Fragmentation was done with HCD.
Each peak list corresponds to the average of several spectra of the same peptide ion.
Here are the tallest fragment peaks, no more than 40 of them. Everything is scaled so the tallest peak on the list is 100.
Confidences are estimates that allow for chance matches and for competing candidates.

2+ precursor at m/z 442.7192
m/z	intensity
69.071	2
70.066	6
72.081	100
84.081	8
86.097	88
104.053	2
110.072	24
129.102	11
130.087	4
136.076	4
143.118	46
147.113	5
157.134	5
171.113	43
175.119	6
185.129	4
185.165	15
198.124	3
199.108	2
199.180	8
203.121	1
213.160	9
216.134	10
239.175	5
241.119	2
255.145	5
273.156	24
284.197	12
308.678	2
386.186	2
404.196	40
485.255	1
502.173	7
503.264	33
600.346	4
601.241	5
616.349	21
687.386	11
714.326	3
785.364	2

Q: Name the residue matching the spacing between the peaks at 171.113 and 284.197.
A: They sit 113.084 apart, and that matches leucine or isoleucine (L/I) (residue mass 113.084).

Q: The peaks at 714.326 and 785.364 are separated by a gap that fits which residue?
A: Gap of 71.038 observed, consistent with residue mass 71.037 for alanine (A).

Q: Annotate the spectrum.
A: 72.081: V immonium, 84.081: K-NH3 immonium, 86.097: L/I immonium, 104.053: M immonium, 129.102: y1-H2O, 130.087: y1-NH3, 143.118: a2, 147.113: y1, 157.134: int. AI-CO, 171.113: b2, 185.129: int. AI, 185.165: int. IV-CO, 213.160: int. IV, 216.134: y2-H3PO4, 273.156: y3-H3PO4, 284.197: b3, 308.678: y6-H3PO4 2+, 404.196: y4-H3PO4, 502.173: y4, 503.264: y5-H3PO4, 601.241: y5, 616.349: y6-H3PO4, 687.386: y7-H3PO4, 714.326: y6, 785.364: y7

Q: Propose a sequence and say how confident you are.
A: VAIVMGS[+79.9663]K (99%)

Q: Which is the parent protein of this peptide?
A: N5-carboxyaminoimidazole ribonucleotide mutase (purE, P0AG18), residues 10 to 17.